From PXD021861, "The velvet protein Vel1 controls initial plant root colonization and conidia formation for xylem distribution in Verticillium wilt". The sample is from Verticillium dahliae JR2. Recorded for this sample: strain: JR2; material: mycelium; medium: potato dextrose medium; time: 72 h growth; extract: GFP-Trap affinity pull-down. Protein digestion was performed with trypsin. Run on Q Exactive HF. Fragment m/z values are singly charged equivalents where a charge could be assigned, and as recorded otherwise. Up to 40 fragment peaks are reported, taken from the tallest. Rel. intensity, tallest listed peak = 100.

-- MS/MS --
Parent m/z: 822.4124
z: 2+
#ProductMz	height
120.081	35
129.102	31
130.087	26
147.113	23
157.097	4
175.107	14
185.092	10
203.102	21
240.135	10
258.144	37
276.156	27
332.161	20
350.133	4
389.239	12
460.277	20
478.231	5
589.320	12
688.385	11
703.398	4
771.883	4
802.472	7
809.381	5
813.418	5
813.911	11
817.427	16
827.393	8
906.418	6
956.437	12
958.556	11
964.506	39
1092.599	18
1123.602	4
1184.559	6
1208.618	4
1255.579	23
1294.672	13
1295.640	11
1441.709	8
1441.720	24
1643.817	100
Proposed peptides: {"TTFSDKFEVEAIEK": "99%"}
Modified residues: none | Elemental formula: C74H114N16O26 | Calculated mass: 1642.8090 Da | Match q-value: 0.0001 | Stretches of unproven order: S4-D5
Marked peaks: 1643.82: precursor, 964.51: y8, 258.14: y2-H2O, 120.08: imm(F), 129.10: y1-H2O, 276.16: y2, 130.09: y1-NH3, 1441.72: y12, 1255.58: b11, 147.11: y1, 203.10: b2, 332.16: b3-H2O, 460.28: y4, 1092.60: y9, 817.43: y7, 175.11: a2, 1294.67: y11, 389.24: y3, 956.44: b8, 589.32: y5, 688.39: y6, 813.91: precursor-NH3^2, 185.09: b2-H2O, 827.39: b7, 1184.56: b10, 813.42: precursor-H2O^2, 478.23: int(FSDK), 809.38: b7-H2O, 771.88: y13^2, 350.13: int(FSD)